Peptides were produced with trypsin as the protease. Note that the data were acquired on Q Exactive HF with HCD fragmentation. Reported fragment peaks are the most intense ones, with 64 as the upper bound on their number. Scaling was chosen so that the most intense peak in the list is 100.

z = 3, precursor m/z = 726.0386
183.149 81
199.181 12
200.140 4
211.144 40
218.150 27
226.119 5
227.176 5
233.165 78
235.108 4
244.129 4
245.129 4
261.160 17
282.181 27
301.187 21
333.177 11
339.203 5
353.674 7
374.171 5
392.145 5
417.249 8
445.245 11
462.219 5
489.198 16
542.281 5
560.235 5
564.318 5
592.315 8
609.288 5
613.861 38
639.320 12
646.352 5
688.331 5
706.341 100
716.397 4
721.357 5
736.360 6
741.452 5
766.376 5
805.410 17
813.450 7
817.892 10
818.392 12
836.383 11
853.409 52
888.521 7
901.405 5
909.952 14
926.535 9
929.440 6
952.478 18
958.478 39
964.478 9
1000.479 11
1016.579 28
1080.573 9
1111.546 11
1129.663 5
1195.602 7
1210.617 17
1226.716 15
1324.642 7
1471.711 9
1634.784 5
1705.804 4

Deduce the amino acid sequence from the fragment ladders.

Precursor record: m/z 726.0386 | charge 3+ | neutral mass 2175.094 Da.

The y series is read from the C-terminus and starts from water plus a proton (19.018):
y2 218.150: +199.132 = a gap consistent with A + K
y3 333.177: +115.027 = D
y4 462.219: +129.042 = E
y5 609.288: +147.069 = F
y6 706.341: +97.053 = P
y7 805.410: +99.069 = V
y8 952.478: +147.068 = F
y9 1080.573: +128.095 = K
y10 1195.602: +115.029 = D
y11 1324.642: +129.040 = E
y12 1471.711: +147.069 = F
y13 1634.784: +163.073 = Y
y14 1705.804: +71.020 = A
What remains between the final y ion and the whole peptide (MH+)? 470.30 = an open gap

The steps fix <gap 470.30>AYFEDKFVPFED<gap 199.132>, where a mass stands for residues that they leave open.

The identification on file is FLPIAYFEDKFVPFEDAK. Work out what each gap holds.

470.30 = FLPI (calculated 470.289)
199.132 = AK (calculated 199.132)
The whole peptide comes to 2175.093 Da, against 2175.094 measured.

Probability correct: 99%
Marked peaks: 218.150 [y2], 333.177 [y3], 462.219 [y4], 609.288 [y5], 706.341 [y6], 353.674 [y6++], 805.410 [y7], 952.478 [y8], 1080.573 [y9], 1195.602 [y10], 1324.642 [y11], 1471.711 [y12], 736.360 [y12++], 1634.784 [y13], 817.892 [y13++], 1705.804 [y14], 853.409 [y14++], 909.952 [y15++], 958.478 [y16++], 639.320 [y16+++], 261.160 [b2], 200.140 [y2-H2O], 688.331 [y6-H2O], 233.165 [a2], 183.149 [internal LP-CO], 211.144 [internal LP], 235.108 [internal AY], 244.129 [internal DK], 245.129 [internal PF], 282.181 [internal PIA], 374.171 [internal PFE], 392.145 [internal FED], 445.245 [internal PIAY], 489.198 [internal PFED], 560.235 [internal PFEDA], 592.315 [internal PIAYF], 721.357 [internal PIAYFE], 818.392 [y13++ isotope]
Further peaks fit a co-eluting peptide: IIPIGAFVEVLPGK (2+, m/z 726.95): 227.176 [b2], 301.187 [y3], 741.452 [y7], 888.521 [y8], 1016.579 [y10], 1129.663 [y11], 1226.716 [y12]